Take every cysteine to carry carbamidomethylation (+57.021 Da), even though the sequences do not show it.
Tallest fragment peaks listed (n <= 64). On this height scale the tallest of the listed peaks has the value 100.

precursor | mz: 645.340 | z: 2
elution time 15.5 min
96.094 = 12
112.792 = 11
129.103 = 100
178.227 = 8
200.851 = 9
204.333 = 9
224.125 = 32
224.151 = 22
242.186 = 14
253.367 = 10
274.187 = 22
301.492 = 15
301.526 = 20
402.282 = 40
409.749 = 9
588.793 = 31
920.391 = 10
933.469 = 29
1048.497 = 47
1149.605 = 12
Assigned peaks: no ion series assigned
Interpretation: no peptide assigned

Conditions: Taxonomy: Streptomyces peucetius subsp. caesius. Cleaved with trypsin. Spectra were recorded on Q Exactive HF using HCD fragmentation.